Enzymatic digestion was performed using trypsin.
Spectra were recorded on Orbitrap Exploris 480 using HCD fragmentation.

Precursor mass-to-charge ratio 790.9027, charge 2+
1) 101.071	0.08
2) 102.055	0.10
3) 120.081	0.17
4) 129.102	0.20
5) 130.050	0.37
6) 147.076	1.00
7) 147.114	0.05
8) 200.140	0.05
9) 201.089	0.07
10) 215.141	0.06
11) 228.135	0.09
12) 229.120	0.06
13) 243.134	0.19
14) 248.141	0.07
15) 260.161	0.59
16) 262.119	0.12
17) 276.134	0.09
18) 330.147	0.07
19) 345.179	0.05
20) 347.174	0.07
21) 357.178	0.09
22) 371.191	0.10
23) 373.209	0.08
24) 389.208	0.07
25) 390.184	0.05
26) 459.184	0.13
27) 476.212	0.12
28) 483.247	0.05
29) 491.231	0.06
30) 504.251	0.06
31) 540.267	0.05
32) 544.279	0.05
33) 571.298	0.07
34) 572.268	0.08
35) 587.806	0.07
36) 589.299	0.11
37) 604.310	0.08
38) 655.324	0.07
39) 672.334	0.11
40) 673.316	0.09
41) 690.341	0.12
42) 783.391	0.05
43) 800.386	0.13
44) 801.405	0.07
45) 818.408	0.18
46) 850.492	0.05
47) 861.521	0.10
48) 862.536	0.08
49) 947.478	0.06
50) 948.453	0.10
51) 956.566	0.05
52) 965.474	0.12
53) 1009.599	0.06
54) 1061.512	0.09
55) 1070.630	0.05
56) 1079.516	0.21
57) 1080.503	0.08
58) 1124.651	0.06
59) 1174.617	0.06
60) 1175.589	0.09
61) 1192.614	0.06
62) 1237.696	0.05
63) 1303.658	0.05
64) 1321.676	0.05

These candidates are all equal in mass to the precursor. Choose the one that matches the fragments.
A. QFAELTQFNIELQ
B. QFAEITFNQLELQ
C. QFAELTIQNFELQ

QFAELTQFNIELQ (A). A count of matched b and y ions gives 12 for A, 10 for B and 9 for C.

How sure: firm
Peak labels: a1 = 101.071, E immonium = 102.055, F immonium = 120.081, y1-NH3 = 130.050, y1 = 147.076, internal NI-CO = 200.140, internal AE = 201.089, internal LT = 215.141, internal NI = 228.135, y2-NH3 = 243.134, a2 = 248.141, y2 = 260.161, internal FN = 262.119, b2 = 276.134, b3-NH3 = 330.147, b3 = 347.174, internal NIE = 357.178, y3-H2O = 371.191, y3 = 389.208, b4-NH3 = 459.184, b4 = 476.212, b5-NH3 = 572.268, b5 = 589.299, b6-H2O = 672.334, b6-NH3 = 673.316, b6 = 690.341, b7-H2O = 800.386, b7 = 818.408, b8-NH3 = 948.453, b8 = 965.474, b9-H2O = 1061.512, b9 = 1079.516, b10-NH3 = 1175.589, b10 = 1192.614